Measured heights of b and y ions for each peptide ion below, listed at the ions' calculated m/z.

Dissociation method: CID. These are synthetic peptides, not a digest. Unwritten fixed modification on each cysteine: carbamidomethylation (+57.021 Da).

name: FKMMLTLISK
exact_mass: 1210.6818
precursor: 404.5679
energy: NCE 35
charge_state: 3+
mz	relative abundance	Annotation
147.11	111	y1
174.12	37	y3++
204.11	37	b3++
230.66	234	y4++
234.14	185	y2
269.63	160	b4++
276.17	222	b2
281.18	469	y5++
326.17	801	b5++
337.73	111	y6++
347.23	999	y3
376.70	765	b6++
433.24	284	b7++
460.31	715	y4
468.77	136	y8++
489.78	111	b8++
532.81	111	y9++
538.25	148	b4
561.36	851	y5
651.34	247	b5
674.44	62	y6
752.38	148	b6
865.47	37	b7
//

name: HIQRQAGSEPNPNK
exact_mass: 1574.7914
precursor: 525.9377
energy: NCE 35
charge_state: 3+
mz	relative abundance	Annotation
251.15	150	b2
261.16	27	y2
285.16	27	y5++
332.19	27	b5++
358.21	192	y3
367.71	55	b6++
396.22	68	b7++
421.70	27	y8++
472.25	27	y4
504.25	561	b9++
535.31	27	b4
552.78	27	b10++
569.30	410	y5
599.30	41	y11++
609.80	999	b11++
658.33	55	b12++
663.37	698	b5
698.35	27	y6
715.35	233	b13++
719.87	643	y13++
734.41	27	b6
785.38	27	y7
842.40	82	y8
1007.50	82	b9
//

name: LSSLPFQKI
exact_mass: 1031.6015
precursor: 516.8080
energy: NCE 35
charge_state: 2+
mz	relative abundance	Annotation
201.12	140	b2
260.20	140	y2
288.16	60	b3
316.69	150	y5++
373.23	180	y6++
388.26	30	y3
401.24	180	b4
416.75	40	y7++
451.26	90	b8++
460.27	50	y8++
498.29	20	b5
535.32	30	y4
632.38	999	y5
645.36	30	b6
745.46	90	y6
773.42	110	b7
832.49	390	y7
901.51	120	b8
919.52	60	y8
//

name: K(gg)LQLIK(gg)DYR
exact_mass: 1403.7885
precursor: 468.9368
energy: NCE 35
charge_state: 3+
mz	relative abundance	Annotation
175.12	30	y1
227.11	10	y3++
242.65	20	b3++
299.19	40	b4++
338.18	999	y2
348.18	659	y4++
356.23	190	b2
404.72	220	y5++
453.21	370	y3
461.26	120	y6++
476.80	150	b6++
484.29	180	b3
525.29	100	y7++
534.31	539	b7++
581.83	60	y8++
597.37	470	b4
615.85	30	b8++
695.35	599	y4
710.46	360	b5
808.43	50	y5
921.52	20	y6
//

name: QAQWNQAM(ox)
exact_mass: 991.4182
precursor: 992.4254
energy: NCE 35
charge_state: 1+
mz	relative abundance	Annotation
328.16	24	b3
365.15	122	y3
479.19	414	y4
514.24	97	b4
628.28	292	b5
665.27	536	y5
756.34	390	b6
793.33	999	y6
827.38	853	b7
864.37	97	y7
//

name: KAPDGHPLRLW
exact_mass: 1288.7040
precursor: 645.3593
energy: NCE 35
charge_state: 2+
mz	relative abundance	Annotation
200.14	10	b2
205.10	10	y1
318.18	20	y2
408.72	10	b8++
411.24	10	y6++
412.22	120	b4
439.75	90	y7++
469.24	20	b5
474.28	40	y3
486.77	60	b9++
497.27	30	y8++
543.31	90	b10++
545.79	999	y9++
581.31	480	y10++
587.37	20	y4
606.30	110	b6
684.42	539	y5
816.44	20	b8
821.48	70	y6
878.50	330	y7
993.53	30	y8
1085.62	10	b10
1090.58	190	y9
1161.62	50	y10
//

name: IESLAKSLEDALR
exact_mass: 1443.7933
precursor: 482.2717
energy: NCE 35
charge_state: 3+
mz	relative abundance	Annotation
243.13	130	b2
330.17	10	b3
359.24	10	y3
466.26	20	y8++
474.27	40	y4
501.78	60	y9++
558.32	50	y10++
601.84	999	y11++
603.31	40	y5
666.36	140	y12++
803.43	10	y7
//

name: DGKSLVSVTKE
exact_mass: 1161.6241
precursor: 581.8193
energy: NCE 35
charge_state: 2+
mz	relative abundance	Annotation
276.16	160	y2
282.16	20	y5++
301.15	90	b3
377.20	260	y3
388.18	120	b4
393.72	30	b8++
444.25	50	b9++
476.27	100	y4
495.80	200	y9++
501.27	210	b5
508.29	110	b10++
524.31	999	y10++
563.30	899	y5
600.34	430	b6
662.37	340	y6
687.37	120	b7
775.46	260	y7
786.44	270	b8
862.49	679	y8
887.48	350	b9
1015.58	70	b10
//

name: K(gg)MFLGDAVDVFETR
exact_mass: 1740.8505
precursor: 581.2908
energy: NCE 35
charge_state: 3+
mz	relative abundance	Annotation
175.12	20	y1
187.60	30	b2++
261.13	20	b3++
276.17	120	y2
326.18	70	y5++
374.19	50	b2
383.69	60	y6++
403.70	20	b6++
405.21	270	y3
433.22	110	y7++
439.22	230	b7++
468.74	70	y8++
488.75	849	b8++
521.25	70	b3
526.26	30	y9++
546.26	639	b9++
552.28	999	y4
554.77	180	y10++
595.80	509	b10++
611.31	20	y11++
634.34	70	b4
651.35	240	y5
669.33	140	b11++
684.84	50	y12++
691.36	40	b5
733.85	90	b12++
750.36	50	y13++
766.37	829	y6
784.38	110	b13++
806.39	100	b6
865.44	80	y7
877.42	280	b7
936.48	20	y8
976.49	80	b8
1091.52	80	b9
1190.59	10	b10
//

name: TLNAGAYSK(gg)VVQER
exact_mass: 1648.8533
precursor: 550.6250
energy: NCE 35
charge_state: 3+
mz	relative abundance	Annotation
215.14	90	b2
304.16	20	y2
329.18	20	b3
400.22	30	b4
432.22	80	y3
436.75	40	y6++
480.27	30	y7++
510.76	20	b9++
528.28	50	b6
531.29	140	y4
560.29	10	b10++
561.80	30	y8++
597.32	20	y9++
609.83	10	b11++
625.83	210	y10++
630.36	80	y5
661.35	190	y11++
673.86	20	b12++
691.34	20	b7
718.37	999	y12++
774.91	20	y13++
//

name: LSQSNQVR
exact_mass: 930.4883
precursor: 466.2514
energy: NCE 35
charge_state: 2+
mz	relative abundance	Annotation
175.12	274	y1
201.12	196	b2
258.65	59	y4++
274.19	333	y2
329.18	98	b3
366.19	568	y6++
402.25	353	y3
409.71	529	y7++
416.21	118	b4
516.29	235	y4
530.26	78	b5
603.32	999	y5
658.32	137	b6
731.38	685	y6
757.38	137	b7
818.41	196	y7
//

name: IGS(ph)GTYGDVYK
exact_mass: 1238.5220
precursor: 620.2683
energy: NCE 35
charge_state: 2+
mz	relative abundance	Annotation
310.18	410	y2
338.11	240	b3
372.68	20	y6++
395.13	10	b4
409.24	470	y3
496.18	120	b5
524.27	170	y4
535.22	70	y9++
563.73	180	y10++
581.29	849	y5
659.24	120	b6
716.27	40	b7
744.36	999	y6
831.29	220	b8
845.40	290	y7
902.43	450	y8
930.36	60	b9
1069.42	230	y9
1093.42	60	b10
1126.45	320	y10
//